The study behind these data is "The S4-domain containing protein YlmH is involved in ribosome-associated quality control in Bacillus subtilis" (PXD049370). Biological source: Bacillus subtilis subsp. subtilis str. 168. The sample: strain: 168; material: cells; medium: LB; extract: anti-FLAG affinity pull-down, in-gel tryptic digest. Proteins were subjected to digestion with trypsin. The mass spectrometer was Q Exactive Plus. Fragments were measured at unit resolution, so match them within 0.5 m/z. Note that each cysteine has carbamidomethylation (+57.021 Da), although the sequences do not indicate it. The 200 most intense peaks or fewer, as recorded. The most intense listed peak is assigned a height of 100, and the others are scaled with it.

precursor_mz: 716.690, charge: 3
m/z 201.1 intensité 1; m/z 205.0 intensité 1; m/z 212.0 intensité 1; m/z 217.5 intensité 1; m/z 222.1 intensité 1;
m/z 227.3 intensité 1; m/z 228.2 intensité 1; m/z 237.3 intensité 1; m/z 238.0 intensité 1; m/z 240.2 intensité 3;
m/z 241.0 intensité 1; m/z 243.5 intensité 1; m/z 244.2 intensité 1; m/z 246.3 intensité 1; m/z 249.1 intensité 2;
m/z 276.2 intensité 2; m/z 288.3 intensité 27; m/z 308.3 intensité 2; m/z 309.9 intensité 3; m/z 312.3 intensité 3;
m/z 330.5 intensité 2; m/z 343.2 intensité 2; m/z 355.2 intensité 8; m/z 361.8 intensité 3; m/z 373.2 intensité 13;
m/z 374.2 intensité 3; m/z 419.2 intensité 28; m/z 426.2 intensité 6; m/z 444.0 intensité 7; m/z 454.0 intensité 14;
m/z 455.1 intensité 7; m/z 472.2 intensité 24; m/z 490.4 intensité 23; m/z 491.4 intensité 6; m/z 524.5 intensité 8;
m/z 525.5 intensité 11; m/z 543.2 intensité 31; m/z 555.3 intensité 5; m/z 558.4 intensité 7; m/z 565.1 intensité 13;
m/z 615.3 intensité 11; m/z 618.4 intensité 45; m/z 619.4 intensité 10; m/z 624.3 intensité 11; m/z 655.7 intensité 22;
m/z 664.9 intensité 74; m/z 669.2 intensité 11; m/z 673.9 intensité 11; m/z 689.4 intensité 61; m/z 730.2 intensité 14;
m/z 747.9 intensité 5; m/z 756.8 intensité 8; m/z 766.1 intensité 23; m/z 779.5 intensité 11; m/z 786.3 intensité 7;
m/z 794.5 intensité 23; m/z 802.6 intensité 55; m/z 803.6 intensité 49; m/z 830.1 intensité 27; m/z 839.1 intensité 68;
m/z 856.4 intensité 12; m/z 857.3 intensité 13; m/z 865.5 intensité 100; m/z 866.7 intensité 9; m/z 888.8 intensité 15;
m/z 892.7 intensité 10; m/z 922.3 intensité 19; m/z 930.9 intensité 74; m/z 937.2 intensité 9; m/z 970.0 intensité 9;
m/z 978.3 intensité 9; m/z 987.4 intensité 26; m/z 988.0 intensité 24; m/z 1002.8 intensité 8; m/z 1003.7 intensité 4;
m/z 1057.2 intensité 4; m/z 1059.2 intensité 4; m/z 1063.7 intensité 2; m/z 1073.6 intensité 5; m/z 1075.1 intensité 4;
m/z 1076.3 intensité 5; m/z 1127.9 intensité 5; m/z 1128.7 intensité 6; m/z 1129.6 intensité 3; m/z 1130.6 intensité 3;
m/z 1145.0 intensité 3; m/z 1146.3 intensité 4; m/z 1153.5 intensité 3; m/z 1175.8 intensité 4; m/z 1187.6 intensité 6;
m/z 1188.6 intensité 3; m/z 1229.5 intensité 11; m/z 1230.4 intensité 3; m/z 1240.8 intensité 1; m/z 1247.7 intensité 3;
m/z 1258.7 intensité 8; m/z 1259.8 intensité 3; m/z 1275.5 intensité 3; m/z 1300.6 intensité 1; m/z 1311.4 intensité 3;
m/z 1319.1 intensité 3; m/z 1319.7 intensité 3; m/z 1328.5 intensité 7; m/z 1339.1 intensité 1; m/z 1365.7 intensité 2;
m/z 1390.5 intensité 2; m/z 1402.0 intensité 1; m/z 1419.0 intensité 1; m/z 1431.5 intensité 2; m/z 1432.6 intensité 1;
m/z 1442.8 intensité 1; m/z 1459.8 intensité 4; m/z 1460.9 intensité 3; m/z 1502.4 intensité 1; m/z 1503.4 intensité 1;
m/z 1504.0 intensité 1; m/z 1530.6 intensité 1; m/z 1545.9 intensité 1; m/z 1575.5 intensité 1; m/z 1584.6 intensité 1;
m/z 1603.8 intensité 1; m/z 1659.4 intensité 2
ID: (+42.01)-TNDVAGDGTTTATVLAQAMIR - more likely than not
Observed mass: 2147.048 Da
Matched peaks: [(865.5, "b18^2"), (664.9, "b14-H2O^2"), (930.9, "b19^2"), (839.1, "y17^2"), (689.4, "y6"), (802.6, "y7"), (618.4, "y5"), (543.2, "b5"), (419.2, "y3"), (830.1, "b17^2 or y17-H2O^2"), (288.3, "y2"), (987.4, "b20^2"), (472.2, "b4"), (794.5, "y16-H2O^2"), (766.1, "b16^2 or y15-H2O^2"), (490.4, "y4"), (922.3, "b19-H2O^2"), (888.8, "y18^2"), (730.2, "b15^2"), (565.1, "b12-H2O^2"), (373.2, "b3"), (856.4, "b9-NH3 or b18-H2O^2"), (673.9, "b14^2"), (624.3, "b13^2"), (1229.5, "b13-H2O"), (615.3, "b13-H2O^2"), (619.4, "y5 M+1"), (937.2, "y19-H2O^2"), (355.2, "b3-H2O"), (491.4, "y4 M+1"), (1073.6, "y10"), (1146.3, "b12"), (1459.8, "b15"), (1230.4, "b13-H2O M+1"), (240.2, "b2-H2O"), (1247.7, "b13"), (1460.9, "b15 M+1"), (309.9, "y5^2"), (374.2, "b3 M+1")]